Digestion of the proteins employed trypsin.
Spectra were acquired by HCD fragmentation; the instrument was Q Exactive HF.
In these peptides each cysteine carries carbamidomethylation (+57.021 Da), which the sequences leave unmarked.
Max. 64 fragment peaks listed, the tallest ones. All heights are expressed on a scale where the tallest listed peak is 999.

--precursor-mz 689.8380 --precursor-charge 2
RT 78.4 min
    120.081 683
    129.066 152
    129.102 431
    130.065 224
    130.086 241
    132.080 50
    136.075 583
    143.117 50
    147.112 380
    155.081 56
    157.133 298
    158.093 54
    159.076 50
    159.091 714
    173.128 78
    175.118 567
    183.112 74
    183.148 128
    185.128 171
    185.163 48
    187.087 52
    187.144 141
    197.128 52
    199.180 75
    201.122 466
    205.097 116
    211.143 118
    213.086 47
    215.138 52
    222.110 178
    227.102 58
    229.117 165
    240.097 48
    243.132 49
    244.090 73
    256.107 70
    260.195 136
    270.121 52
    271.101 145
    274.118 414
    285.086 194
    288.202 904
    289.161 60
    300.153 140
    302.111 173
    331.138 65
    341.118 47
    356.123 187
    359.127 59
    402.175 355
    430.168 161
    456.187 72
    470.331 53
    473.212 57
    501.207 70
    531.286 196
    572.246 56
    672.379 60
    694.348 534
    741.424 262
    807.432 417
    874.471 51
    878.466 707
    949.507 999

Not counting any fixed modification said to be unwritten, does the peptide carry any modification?
Yes. What should be reported: deamidation on N3.

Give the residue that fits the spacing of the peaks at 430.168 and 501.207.
Peak-to-peak difference 71.039; matches alanine (A), residue mass 71.037.

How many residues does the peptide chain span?
Peptide length = 12 residues.

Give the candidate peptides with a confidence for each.
AGN[Deamidated]WAAIYQDIR
Chance of being right: 0.98

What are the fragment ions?
y1 at 175.118 | y2 at 288.202 | y4 at 531.286 | y5 at 694.348 | y6 at 807.432 | y7 at 878.466 | y8 at 949.507 | b2 at 129.066 | b3 at 244.090 | b4 at 430.168 | b5 at 501.207 | b6 at 572.246 | y1-NH3 at 158.093 | a4 at 402.175 | a5 at 473.212 | int(AI-CO) at 157.133 | int(AI) at 185.128 | int(DI-CO) at 201.122 | int(DI) at 229.117 | int(N[Deamidated]W-CO) at 274.118 | int(N[Deamidated]W) at 302.111 | imm(Y) at 136.075 | imm(W) at 159.091

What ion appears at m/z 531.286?
Ion y4 is the peak at m/z 531.286: the last 4 residues (QDIR), charge 1+.

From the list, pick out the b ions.
b2, b3, b4, b5 and b6.

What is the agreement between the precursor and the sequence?
A theoretical m/z of 689.8411 puts the error at -4.5 ppm.

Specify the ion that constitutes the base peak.
m/z 949.507 represents y8, namely the last 8 residues (AAIYQDIR), charge 1+.